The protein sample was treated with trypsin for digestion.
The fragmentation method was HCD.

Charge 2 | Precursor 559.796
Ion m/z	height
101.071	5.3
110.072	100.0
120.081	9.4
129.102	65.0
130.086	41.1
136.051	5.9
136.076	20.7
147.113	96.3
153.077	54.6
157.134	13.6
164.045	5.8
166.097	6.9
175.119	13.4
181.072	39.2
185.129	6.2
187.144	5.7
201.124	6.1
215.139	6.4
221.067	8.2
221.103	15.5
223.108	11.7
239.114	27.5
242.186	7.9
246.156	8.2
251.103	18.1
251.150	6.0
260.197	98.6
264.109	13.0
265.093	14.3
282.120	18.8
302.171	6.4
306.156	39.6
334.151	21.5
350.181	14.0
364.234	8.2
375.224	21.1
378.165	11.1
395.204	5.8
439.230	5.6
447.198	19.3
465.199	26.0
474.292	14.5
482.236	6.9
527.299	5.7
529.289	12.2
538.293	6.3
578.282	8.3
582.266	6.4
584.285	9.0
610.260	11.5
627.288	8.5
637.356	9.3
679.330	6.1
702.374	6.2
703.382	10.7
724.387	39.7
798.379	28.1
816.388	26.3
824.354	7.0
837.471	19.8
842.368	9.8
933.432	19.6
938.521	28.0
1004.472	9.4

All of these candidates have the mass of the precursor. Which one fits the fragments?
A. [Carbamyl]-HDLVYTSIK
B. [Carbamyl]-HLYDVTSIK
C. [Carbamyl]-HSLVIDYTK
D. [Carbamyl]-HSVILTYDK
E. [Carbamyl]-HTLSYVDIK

[Carbamyl]-HTLSYVDIK, listed as E.

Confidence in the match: 0.90
Fragment matches: y1 at 147.11; y2 at 260.20; y3 at 375.22; y4 at 474.29; y5 at 637.36; y6 at 724.39; y7 at 837.47; y8 at 938.52; b1 at 181.07; b2 at 282.12; b3 at 395.20; b4 at 482.24; y1-H2O at 129.10; y1-NH3 at 130.09; y2-H2O at 242.19; b2-H2O at 264.11; b5-H2O at 627.29; a1 at 153.08; int. TL-CO at 187.14; int. LS at 201.12; int. TL at 215.14; int. SY-CO at 223.11; int. SY at 251.10; int. TLS at 302.17; int. YVD at 378.17; int. SYVD at 465.20; immonium H at 110.07; immonium Y at 136.08